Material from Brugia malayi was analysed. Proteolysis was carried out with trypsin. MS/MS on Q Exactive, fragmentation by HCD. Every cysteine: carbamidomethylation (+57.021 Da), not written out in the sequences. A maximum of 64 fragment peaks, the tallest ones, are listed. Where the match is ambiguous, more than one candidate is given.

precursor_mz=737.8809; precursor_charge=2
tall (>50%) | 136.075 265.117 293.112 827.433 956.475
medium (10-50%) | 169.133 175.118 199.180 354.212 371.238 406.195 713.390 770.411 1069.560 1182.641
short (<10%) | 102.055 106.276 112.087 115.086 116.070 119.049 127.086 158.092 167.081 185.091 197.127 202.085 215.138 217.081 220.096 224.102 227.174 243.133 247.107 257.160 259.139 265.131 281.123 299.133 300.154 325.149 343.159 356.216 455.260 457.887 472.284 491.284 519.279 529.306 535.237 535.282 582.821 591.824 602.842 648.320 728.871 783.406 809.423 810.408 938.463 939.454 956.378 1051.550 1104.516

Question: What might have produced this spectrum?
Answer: YEILEGGPSGTPVR
Certainty: high, 99%

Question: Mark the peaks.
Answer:
| m/z | ion |
|---|---|
| 102.055 | immonium E |
| 112.087 | immonium R-NH3 |
| 136.075 | immonium Y |
| 158.092 | y1-NH3 |
| 167.081 | internal-PS-H2O |
| 169.133 | internal-PV-CO |
| 175.118 | y1 |
| 185.091 | internal-PS |
| 197.127 | internal-PV |
| 199.180 | internal-IL-CO |
| 215.138 | internal-EI-CO |
| 227.174 | internal-IL |
| 243.133 | internal-EI |
| 257.160 | y2-NH3 |
| 265.117 | a2 |
| 293.112 | b2 |
| 299.133 | internal-GGPS |
| 300.154 | internal-LEG |
| 343.159 | internal-PSGT |
| 354.212 | y3-NH3 |
| 356.216 | internal-EIL |
| 371.238 | y3 |
| 406.195 | b3 |
| 455.260 | y4-NH3 |
| 472.284 | y4 |
| 491.284 | a4 |
| 519.279 | b4 |
| 529.306 | y5 |
| 535.282 | y11++ |
| 582.821 | y12-H2O++ |
| 591.824 | y12++ |
| 648.320 | b5 |
| 713.390 | y7 |
| 728.871 | parent-H2O++ |
| 770.411 | y8 |
| 809.423 | y9-H2O |
| 810.408 | y9-NH3 |
| 827.433 | y9 |
| 938.463 | y10-H2O |
| 939.454 | y10-NH3 |
| 956.475 | y10 |
| 1051.550 | y11-H2O |
| 1069.560 | y11 |
| 1104.516 | b11 |
| 1182.641 | y12 |

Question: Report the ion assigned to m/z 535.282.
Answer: m/z: 535.282 | Ion: y11++ | Description: the last 11 residues (LEGGPSGTPVR), charge 2+

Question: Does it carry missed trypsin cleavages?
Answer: None.

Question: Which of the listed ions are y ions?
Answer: y1, y3, y4, y5, y7, y8, y9, y10, y11 and y12.